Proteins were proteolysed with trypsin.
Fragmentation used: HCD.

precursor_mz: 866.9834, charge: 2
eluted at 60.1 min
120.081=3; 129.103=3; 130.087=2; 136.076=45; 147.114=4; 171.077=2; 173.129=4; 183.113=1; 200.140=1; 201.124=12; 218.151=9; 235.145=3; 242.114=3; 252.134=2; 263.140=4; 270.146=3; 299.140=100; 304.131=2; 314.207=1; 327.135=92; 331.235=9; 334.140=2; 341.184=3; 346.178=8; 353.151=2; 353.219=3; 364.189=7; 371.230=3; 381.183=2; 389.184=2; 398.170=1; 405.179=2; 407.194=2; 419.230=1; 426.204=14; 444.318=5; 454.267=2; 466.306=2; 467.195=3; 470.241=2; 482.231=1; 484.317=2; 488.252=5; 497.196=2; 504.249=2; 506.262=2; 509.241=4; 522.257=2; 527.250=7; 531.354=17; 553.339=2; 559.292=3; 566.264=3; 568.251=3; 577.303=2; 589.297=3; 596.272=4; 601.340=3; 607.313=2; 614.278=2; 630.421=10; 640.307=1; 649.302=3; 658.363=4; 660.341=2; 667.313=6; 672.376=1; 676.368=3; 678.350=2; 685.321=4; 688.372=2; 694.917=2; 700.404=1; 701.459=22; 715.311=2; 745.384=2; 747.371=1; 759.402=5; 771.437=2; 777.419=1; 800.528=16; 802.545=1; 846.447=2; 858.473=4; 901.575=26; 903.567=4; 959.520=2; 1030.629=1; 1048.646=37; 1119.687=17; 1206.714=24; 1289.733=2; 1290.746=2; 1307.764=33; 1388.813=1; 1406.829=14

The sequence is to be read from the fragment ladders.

The precursor, m/z 866.9834 with charge state 2+, has neutral mass 1731.952 Da.

Stepping through the y ions from the C-terminus, beginning from water plus a proton (19.018):
y1 147.114: +128.096 = K
y2 218.151: +71.037 = A
y3 331.235: +113.084 = L/I
y4 444.318: +113.083 = L/I
y5 531.354: +87.036 = S
y6 630.421: +99.067 = V
y7 701.459: +71.038 = A
y8 800.528: +99.069 = V
y9 901.575: +101.047 = T
y10 1048.646: +147.071 = F
y11 1119.687: +71.041 = A
y12 1206.714: +87.027 = S
y13 1307.764: +101.050 = T
y14 1406.829: +99.065 = V
Final y -> MH+: 326.13 = perhaps Y + Y

b series, N-terminal residue first, counted from a proton (1.007):
b2 327.135: +326.128 = perhaps Y + Y
b3 426.204: +99.069 = V
b4 527.250: +101.046 = T
b6 685.321: +158.071 = a gap, perhaps A + S, or G + T

These steps get as far as <gap 326.128>VTSAFTVAVSLLAK, leaving the gaps open. Leu and Ile weigh the same, so both are written L.

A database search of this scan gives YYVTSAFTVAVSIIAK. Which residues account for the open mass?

YY accounts for the 326.128 gap (calc. 326.127).
Total: 1731.945 Da calculated, 1731.952 Da from the precursor.

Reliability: confident
Assignments: 147.114: y1+; 218.151: y2+; 331.235: y3+; 444.318: y4+; 531.354: y5+; 630.421: y6+; 701.459: y7+; 800.528: y8+; 901.575: y9+; 1048.646: y10+; 1119.687: y11+; 1206.714: y12+; 1307.764: y13+; 1406.829: y14+; 327.135: b2+; 426.204: b3+; 527.250: b4+; 685.321: b6+; 129.103: y1-H2O+; 130.087: y1-NH3+; 200.140: y2-H2O+; 201.124: y2-NH3+; 314.207: y3-NH3+; 1030.629: y10-H2O+; 1290.746: y13-NH3+; 1388.813: y14-H2O+; 694.917: y14-H2O++; 509.241: b4-H2O+; 596.272: b5-H2O+; 667.313: b6-H2O+; 299.140: a2+; 858.473: parent-NH3++; 235.145: internal-YV-CO; 263.140: internal-YV; 346.178: internal-YVT-H2O; 364.189: internal-YVT; 371.230: internal-TVAV; 407.194: internal-TSAF; 419.230: internal-AFTV; 120.081: Imm-F; 136.076: Imm-Y